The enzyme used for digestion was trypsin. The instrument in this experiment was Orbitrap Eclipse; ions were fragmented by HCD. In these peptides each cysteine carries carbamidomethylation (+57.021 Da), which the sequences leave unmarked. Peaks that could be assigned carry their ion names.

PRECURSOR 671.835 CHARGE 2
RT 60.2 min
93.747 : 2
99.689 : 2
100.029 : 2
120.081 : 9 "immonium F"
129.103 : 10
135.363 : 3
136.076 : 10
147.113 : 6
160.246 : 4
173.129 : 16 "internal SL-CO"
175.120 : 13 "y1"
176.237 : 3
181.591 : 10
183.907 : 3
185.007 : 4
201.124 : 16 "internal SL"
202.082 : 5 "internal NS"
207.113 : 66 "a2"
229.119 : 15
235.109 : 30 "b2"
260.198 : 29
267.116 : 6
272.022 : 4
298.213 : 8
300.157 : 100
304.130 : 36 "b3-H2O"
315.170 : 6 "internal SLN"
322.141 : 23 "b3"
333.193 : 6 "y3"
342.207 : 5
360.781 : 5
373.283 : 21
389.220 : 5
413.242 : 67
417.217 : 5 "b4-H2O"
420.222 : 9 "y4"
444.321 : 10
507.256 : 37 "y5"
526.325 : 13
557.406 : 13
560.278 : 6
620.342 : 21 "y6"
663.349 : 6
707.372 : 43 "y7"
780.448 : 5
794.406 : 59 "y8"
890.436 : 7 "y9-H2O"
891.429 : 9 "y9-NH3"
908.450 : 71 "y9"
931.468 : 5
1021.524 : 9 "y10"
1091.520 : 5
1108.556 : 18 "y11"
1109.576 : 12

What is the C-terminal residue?
Arginine, symbol R.

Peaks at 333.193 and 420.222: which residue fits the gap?
The interval measures 87.029 and matches serine (S), residue mass 87.032.

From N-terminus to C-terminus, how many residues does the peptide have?
13 amino acid residues.

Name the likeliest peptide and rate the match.
SFSLNSSISSSAR (0.99)

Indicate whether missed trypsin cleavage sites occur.
It has none.

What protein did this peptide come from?
Microtubule-associated protein 2 (MAP2, P11137), residues 1562 to 1574.